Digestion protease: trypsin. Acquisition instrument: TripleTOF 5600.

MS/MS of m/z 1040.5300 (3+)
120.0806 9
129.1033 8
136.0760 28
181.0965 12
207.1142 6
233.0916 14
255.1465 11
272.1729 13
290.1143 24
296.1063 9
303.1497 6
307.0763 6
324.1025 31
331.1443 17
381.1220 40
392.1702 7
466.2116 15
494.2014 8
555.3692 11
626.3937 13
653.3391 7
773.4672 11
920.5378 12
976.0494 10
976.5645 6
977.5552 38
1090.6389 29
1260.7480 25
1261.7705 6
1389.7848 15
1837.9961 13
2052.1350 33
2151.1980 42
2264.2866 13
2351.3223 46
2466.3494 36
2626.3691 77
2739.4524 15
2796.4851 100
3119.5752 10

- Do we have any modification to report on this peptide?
  Yes, modified as follows: carbamidomethylation on C2 and carbamidomethylation on C5.

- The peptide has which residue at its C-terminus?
  Arginine, written R.

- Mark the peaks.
  120.0806  imm(F)
136.0760  imm(Y)
255.1465  y2-NH3
272.1729  y2
296.1063  a2
324.1025  b2
331.1443  int C(+57.02)GL
381.1220  b3
466.2116  a4
494.2014  b4
555.3692  y5
626.3937  y6
773.4672  y7
920.5378  y8
976.0494  y17++
977.5552  y9
1090.6389  y10
1260.7480  y12
1389.7848  y13
1837.9961  y16
2052.1350  y18
2151.1980  y19
2264.2866  y20
2351.3223  y21
2466.3494  y22
2626.3691  y23
2739.4524  y24
2796.4851  y25
3119.5752  p

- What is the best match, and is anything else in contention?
  YC(+57.02)GLC(+57.02)DSIVTIYREEGILGFFAGLIPR, 99%

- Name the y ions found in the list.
  y2, y5, y6, y7, y8, y9, y10, y12, y13, y16, y17, y18, y19, y20, y21, y22, y23, y24 and y25.